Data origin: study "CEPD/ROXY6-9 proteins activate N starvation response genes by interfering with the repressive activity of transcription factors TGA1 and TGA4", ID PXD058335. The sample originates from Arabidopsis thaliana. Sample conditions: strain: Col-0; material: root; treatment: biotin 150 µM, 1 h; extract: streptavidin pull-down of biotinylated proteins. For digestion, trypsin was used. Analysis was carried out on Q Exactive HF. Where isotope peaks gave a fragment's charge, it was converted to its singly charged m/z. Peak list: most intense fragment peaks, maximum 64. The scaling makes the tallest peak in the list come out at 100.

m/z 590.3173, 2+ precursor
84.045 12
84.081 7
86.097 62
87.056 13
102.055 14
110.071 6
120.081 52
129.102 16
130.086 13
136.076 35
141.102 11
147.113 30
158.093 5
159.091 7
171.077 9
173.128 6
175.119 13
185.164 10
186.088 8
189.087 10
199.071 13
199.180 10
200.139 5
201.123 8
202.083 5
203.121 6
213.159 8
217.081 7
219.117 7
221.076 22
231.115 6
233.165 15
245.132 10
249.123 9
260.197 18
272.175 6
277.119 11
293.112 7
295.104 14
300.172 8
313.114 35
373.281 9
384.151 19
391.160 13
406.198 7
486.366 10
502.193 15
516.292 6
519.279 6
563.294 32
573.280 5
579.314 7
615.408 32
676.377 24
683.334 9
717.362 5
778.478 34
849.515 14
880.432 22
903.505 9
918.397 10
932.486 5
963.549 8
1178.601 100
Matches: {"ESNAYELLIK": "high"}
Modified residues: none
Theoretical neutral mass: 1178.6183 Da
Precursor mass error: +1.5 ppm
Bond coverage: 8 of 9
Neutral mass: 1178.620 Da
Fragment annotation: 86.10 [imm L/I], 313.11 [b3-H2O], 136.08 [imm Y], 778.48 [y6], 615.41 [y5], 147.11 [y1], 384.15 [b4-H2O], 260.20 [y2], 129.10 [y1-H2O], 102.06 [a1], 849.52 [y7], 87.06 [imm N], 199.07 [b2-H2O], 130.09 [y1-NH3], 84.05 [imm E-H2O], 486.37 [y4], 189.09 [a2], 373.28 [y3], 963.55 [y8], 84.08 [imm K-NH3], 406.20 [int YEL], 217.08 [b2], 519.28 [int YELL]